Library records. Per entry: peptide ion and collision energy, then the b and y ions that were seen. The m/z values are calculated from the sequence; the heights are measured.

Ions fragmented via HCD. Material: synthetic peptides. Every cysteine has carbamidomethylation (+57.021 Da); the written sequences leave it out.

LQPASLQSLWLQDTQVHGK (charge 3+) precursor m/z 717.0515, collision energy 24
(1411.73,2) [y12]
(1211.62,4) [y10]
(1025.54,4) [y9]
(954.50,100) [y17(2+)]
(912.45,5) [y8]
(905.98,2) [y16(2+)]
(870.46,5) [y15(2+)]
(826.94,2) [y14(2+)]
(784.39,4) [y7]
(770.40,1) [y13(2+)]
(706.37,1) [y12(2+)]
(669.37,2) [y6]
(497.27,2) [b5]
(341.19,3) [y3]
(242.15,32) [b2]
(204.13,2) [y2]

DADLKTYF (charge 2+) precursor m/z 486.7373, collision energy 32
(807.39,9) [b7]
(786.40,32) [y6]
(671.38,25) [y5]
(644.33,24) [b6]
(558.29,41) [y4]
(543.28,4) [b5]
(430.20,5) [y3]
(415.18,8) [b4]
(329.15,10) [y2]
(302.10,42) [b3]
(187.07,69) [b2]
(166.09,100) [y1]

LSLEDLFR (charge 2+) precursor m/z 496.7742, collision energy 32
(879.46,100) [y7]
(792.43,87) [y6]
(679.34,78) [y5]
(558.28,1) [b5]
(550.30,53) [y4]
(443.25,2) [b4]
(435.27,31) [y3]
(396.72,4) [y6(2+)]
(322.19,8) [y2]
(201.12,36) [b2]
(175.12,13) [y1]

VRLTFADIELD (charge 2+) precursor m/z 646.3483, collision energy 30
(1158.65,1) [b10]
(1045.57,100) [b9]
(916.53,31) [b8]
(803.44,68) [b7]
(688.41,8) [b6]
(617.38,5) [b5]
(523.29,4) [b9(2+)]
(470.31,2) [b4]
(458.77,5) [b8(2+)]
(402.22,10) [b7(2+)]
(376.17,3) [y3]
(256.18,1) [b2]
(247.13,36) [y2]
(134.04,7) [y1]

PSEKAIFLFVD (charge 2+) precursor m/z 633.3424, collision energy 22
(1168.62,4) [y10]
(1081.59,30) [y9]
(1033.57,65) [b9]
(886.50,35) [b8]
(773.42,15) [b7]
(753.42,2) [y6]
(640.33,16) [y5]
(626.35,23) [b6]
(566.82,100) [b10(2+)]
(541.30,11) [y9(2+)]
(517.29,98) [b9(2+)]
(513.27,4) [b5]
(443.76,9) [b8(2+)]
(442.23,5) [b4]
(387.21,2) [b7(2+)]
(380.18,20) [y3]
(314.13,3) [b3]
(233.11,59) [y2]
(185.09,3) [b2]
(134.04,2) [y1]

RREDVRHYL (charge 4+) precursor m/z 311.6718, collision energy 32
(656.35,8) [b5]
(588.33,2) [y4]
(557.28,8) [b4]
(475.26,3) [b7(2+)]
(442.25,3) [b3]
(432.22,3) [y3]
(406.73,31) [b6(2+)]
(328.68,5) [b5(2+)]
(317.17,6) [b7(3+)]
(313.21,7) [b2]
(295.17,4) [y2]
(279.14,100) [b4(2+)]
(271.49,20) [b6(3+)]
(221.63,13) [b3(2+)]
(157.11,13) [b2(2+)]
(132.10,12) [y1]

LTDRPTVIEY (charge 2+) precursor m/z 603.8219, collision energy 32
(1093.55,5) [y9]
(1025.56,80) [b9]
(992.50,6) [y8]
(896.52,100) [b8]
(877.48,2) [y7]
(783.44,97) [b7]
(684.37,13) [b6]
(513.28,2) [b9(2+)]
(486.27,11) [b4]
(424.21,2) [y3]
(392.22,6) [b7(2+)]
(342.69,1) [b6(2+)]
(311.12,9) [y2]
(215.14,11) [b2]
(182.08,98) [y1]

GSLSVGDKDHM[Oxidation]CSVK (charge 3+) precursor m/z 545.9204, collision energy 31
(1192.51,3) [y10]
(1020.46,2) [y8]
(892.37,5) [y7]
(777.34,7) [y6]
(746.35,18) [y13(2+)]
(689.81,100) [y12(2+)]
(646.29,45) [y11(2+)]
(640.28,5) [y5]
(596.76,60) [y10(2+)]
(568.25,6) [y9(2+)]
(510.73,9) [y8(2+)]
(493.24,3) [y4]
(446.69,2) [y7(2+)]
(389.17,4) [y6(2+)]
(345.18,7) [b4]
(333.21,1) [y3]
(258.14,6) [b3]
(246.18,4) [y2]
(147.11,10) [y1]
(145.06,11) [b2]

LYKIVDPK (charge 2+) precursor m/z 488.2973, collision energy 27
(862.50,2) [y7]
(732.43,35) [b6]
(699.44,10) [y6]
(617.40,3) [b5]
(571.34,5) [y5]
(518.33,9) [b4]
(458.26,2) [y4]
(431.76,2) [y7(2+)]
(405.25,5) [b3]
(350.22,2) [y6(2+)]
(277.15,3) [b2]
(244.17,100) [y2]
(147.11,4) [y1]

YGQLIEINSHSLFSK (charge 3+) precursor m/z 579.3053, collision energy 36
(1274.67,23) [y11]
(1161.59,73) [y10]
(1032.55,55) [y9]
(919.46,86) [y8]
(805.42,55) [y7]
(718.39,41) [y6]
(637.84,23) [y11(2+)]
(581.33,73) [y5]
(516.78,27) [y9(2+)]
(494.30,18) [y4]
(462.23,14) [b4]
(460.24,18) [y8(2+)]
(403.21,14) [y7(2+)]
(381.21,41) [y3]
(359.70,14) [y6(2+)]
(349.15,100) [b3]
(234.14,64) [y2]
(221.09,59) [b2]
(147.11,64) [y1]

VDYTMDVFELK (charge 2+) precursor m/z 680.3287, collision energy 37
(1260.58,15) [y10]
(1145.55,19) [y9]
(982.49,55) [y8]
(881.44,61) [y7]
(750.40,45) [y6]
(725.28,9) [b6]
(635.38,50) [y5]
(610.25,10) [b5]
(536.31,79) [y4]
(479.21,9) [b4]
(389.24,30) [y3]
(378.17,14) [b3]
(260.20,80) [y2]
(215.10,100) [b2]
(147.11,39) [y1]

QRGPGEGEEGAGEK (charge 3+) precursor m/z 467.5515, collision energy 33
(962.41,7) [y10]
(905.38,5) [y9]
(811.37,19) [b8]
(776.34,58) [y8]
(719.32,20) [y7]
(682.33,34) [b7]
(636.79,6) [y13(2+)]
(625.31,43) [b6]
(590.28,92) [y6]
(496.26,33) [b5]
(470.71,3) [b9(2+)]
(461.24,100) [y5]
(439.24,3) [b4]
(406.19,6) [b8(2+)]
(404.21,20) [y4]
(388.67,4) [y8(2+)]
(342.19,18) [b3]
(341.67,7) [b7(2+)]
(333.18,47) [y3]
(313.16,8) [b6(2+)]
(285.17,13) [b2]
(276.16,8) [y2]
(248.63,5) [b5(2+)]
(202.61,4) [y4(2+)]
(171.60,2) [b3(2+)]
(147.11,27) [y1]